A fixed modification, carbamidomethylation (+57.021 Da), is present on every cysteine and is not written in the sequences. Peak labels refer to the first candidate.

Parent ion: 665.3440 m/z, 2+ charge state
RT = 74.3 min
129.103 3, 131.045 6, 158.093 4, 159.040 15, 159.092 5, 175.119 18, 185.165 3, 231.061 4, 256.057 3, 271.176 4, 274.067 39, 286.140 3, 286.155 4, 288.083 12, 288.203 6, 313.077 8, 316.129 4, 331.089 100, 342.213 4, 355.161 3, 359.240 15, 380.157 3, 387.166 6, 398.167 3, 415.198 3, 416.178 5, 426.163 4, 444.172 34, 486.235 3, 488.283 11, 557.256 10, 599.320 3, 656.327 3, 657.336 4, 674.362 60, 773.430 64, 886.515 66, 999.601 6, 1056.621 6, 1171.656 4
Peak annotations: [(131.045, "a1"), (158.093, "y1-NH3"), (159.040, "b1"), (159.092, "immonium W"), (175.119, "y1"), (256.057, "b2-H2O"), (271.176, "y2-NH3"), (274.067, "b2"), (286.140, "internal-DGL"), (286.155, "internal-VW"), (288.203, "y2"), (313.077, "b3-H2O"), (316.129, "internal-WE"), (331.089, "b3"), (342.213, "y3-NH3"), (359.240, "y3"), (387.166, "internal-WEA"), (415.198, "internal-VWE"), (416.178, "a4"), (426.163, "b4-H2O"), (444.172, "b4"), (486.235, "internal-VWEA"), (488.283, "y4"), (557.256, "b5"), (656.327, "b6"), (657.336, "y5-NH3"), (674.362, "y5"), (773.430, "y6"), (886.515, "y7"), (999.601, "y8"), (1056.621, "y9"), (1171.656, "y10")]
Rank 1: [Carbamyl]-DDGLLVWEAIR, very high, 99%
PTMs: carbamylation on the N-terminus
Calculated mass: 1328.6725 Da
Intensity explained: 94%
Protein's organism: Homo sapiens
Precursor neutral mass: 1328.673 Da
Residues whose order the peaks leave open: none

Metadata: Sample: Homo sapiens. Experimental condition: clinical group: histologically normal; time: adult; material: monocytes; extract: basic reversed-phase peptide fractionation; method: basic reversed-phase fractionation, LTQ Orbitrap Elite; fraction: 12. Proteins were proteolysed with trypsin. Fragmentation = HCD.